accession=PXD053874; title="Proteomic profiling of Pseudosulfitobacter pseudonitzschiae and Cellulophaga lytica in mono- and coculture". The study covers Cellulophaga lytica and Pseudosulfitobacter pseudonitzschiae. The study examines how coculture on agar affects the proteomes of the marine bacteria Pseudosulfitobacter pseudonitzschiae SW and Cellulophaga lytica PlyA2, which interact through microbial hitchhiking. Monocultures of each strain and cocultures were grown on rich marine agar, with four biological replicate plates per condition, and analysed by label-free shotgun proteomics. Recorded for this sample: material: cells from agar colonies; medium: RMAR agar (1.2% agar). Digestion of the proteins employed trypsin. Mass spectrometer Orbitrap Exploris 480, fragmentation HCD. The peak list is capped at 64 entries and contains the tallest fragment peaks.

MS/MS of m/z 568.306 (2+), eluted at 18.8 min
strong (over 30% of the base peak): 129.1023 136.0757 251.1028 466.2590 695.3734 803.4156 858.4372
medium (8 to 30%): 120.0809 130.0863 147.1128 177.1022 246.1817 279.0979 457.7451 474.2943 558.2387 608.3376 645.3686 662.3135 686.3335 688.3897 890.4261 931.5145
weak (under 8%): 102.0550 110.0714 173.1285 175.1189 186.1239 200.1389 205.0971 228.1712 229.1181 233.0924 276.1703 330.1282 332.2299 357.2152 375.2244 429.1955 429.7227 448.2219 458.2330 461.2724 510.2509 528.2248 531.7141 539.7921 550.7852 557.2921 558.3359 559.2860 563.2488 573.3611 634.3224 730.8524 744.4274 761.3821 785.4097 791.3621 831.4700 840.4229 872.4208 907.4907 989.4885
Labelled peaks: 147.11 [y1]; 246.18 [y2]; 375.22 [y3]; 474.29 [y4]; 573.36 [y5]; 688.39 [y6]; 803.42 [y7]; 931.51 [y8]; 466.26 [y8 2+]; 539.79 [y9 2+]; 205.10 [b2]; 448.22 [b4]; 563.25 [b5]; 662.31 [b6]; 761.38 [b7]; 890.43 [b8]; 989.49 [b9]; 129.10 [y1-H2O]; 130.09 [y1-NH3]; 228.17 [y2-H2O]; 357.22 [y3-H2O]; 785.41 [y7-H2O]; 457.75 [y8-NH3 2+]; 872.42 [b8-H2O]; 177.10 [a2]; 634.32 [a6]; 229.12 [internal VE]; 276.17 [internal FK]; 330.13 [internal DDV]; 429.20 [internal DDVV]; 102.06 [imm. E]; 120.08 [imm. F]
Rank 1: GFKDDVVEVK
Est. probability: 99%
Modified residues: none
Calculated mass: 1134.5921 Da
Share of listed intensity explained: 58%
Backbone bonds with an ion: 9 of 9
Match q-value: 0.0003
Taxon: Cellulophaga lytica
Specificity: one end was not made by the enzyme